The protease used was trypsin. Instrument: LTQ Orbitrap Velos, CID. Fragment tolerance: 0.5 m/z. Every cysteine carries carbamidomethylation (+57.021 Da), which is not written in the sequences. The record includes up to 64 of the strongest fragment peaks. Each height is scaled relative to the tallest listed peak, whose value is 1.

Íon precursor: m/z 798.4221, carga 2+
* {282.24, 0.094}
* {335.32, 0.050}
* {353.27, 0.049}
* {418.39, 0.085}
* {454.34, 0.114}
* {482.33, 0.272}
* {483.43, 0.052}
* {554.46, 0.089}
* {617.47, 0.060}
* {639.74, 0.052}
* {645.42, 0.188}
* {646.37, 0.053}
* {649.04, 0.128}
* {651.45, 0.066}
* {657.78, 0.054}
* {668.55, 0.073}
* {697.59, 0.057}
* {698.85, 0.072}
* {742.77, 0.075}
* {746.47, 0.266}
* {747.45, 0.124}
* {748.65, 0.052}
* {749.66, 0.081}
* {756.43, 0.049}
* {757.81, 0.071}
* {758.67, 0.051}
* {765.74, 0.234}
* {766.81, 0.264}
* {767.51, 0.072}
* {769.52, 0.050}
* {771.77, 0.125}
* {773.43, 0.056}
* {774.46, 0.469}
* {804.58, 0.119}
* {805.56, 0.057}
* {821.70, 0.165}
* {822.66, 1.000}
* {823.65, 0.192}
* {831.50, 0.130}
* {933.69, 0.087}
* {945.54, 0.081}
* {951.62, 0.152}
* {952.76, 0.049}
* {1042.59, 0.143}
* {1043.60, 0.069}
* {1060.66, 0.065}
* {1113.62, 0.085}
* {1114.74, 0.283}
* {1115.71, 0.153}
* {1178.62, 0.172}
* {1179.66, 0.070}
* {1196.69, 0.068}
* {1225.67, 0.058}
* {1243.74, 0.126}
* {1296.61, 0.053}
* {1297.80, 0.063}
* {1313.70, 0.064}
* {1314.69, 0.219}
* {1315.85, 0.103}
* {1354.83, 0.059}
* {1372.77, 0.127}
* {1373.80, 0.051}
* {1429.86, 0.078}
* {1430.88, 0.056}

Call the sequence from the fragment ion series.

The precursor ion at m/z 798.4221 carries charge 2+, so its neutral mass is 1594.830 Da.

Reading from the C-terminal end, the y series starts at water plus a proton (19.018):
y 282.24: +263.22 = residues not identified by this step
y 418.39: +136.15 = residues not identified by this step
y 554.46: +136.07 = residues not identified by this step
y 668.55: +114.09 = N
y 765.74: +97.19 = P
y 822.66: +56.92 = G
y 951.62: +128.96 = E
y 1114.74: +163.12 = Y
y 1243.74: +129.00 = E
y 1372.77: +129.03 = E
Subtracting the last y ion from MH+: 223.07 = residues not identified by this step

b ions read from the N-terminal end; the starting point is a proton (1.007):
b 353.27: +352.26 = residues not identified by this step
b 482.33: +129.06 = E
b 645.42: +163.09 = Y
b 774.46: +129.04 = E
b 831.50: +57.04 = G
b 1042.59: +211.09 = perhaps N + P (order unknown)
b 1178.62: +136.03 = residues not identified by this step
b 1314.69: +136.07 = residues not identified by this step
MH+ - H2O - last b ion: 263.14 = residues not identified by this step

Partial sequence: {223.07}EEYEGPN{136.03}{136.07}{263.22}.

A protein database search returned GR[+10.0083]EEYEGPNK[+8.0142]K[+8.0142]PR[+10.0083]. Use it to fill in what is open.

Gap 223.07 -> GR[+10.0083] (223.131)
Gap 136.03 -> K[+8.0142] (136.109)
Gap 136.07 -> K[+8.0142] (136.109)
Gap 263.22 -> PR[+10.0083] (263.162)
Peptide mass: 1594.830 Da (calculated).

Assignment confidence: very high
Marked peaks:
* 282.24 = y2
* 335.32 = b3-18
* 353.27 = b3
* 418.39 = y3
* 454.34 = a4
* 482.33 = b4
* 483.43 = b4 iso1
* 554.46 = y4
* 617.47 = a5
* 645.42 = b5
* 646.37 = b5 iso1
* 651.45 = y5-17
* 668.55 = y5
* 746.47 = a6
* 756.43 = b6-18
* 765.74 = y6
* 774.46 = b6
* 804.58 = y7-18
* 822.66 = y7
* 823.65 = y7 iso1
* 831.50 = b7
* 933.69 = y8-18
* 951.62 = y8
* 952.76 = y8 iso1
* 1042.59 = b9
* 1043.60 = b9 iso1
* 1114.74 = y9
* 1115.71 = y9 iso1
* 1178.62 = b10
* 1179.66 = b10 iso1
* 1225.67 = y10-18
* 1243.74 = y10
* 1297.80 = b11-17
* 1314.69 = b11
* 1315.85 = b11 iso1
* 1354.83 = y11-18
* 1372.77 = y11
* 1373.80 = y11 iso1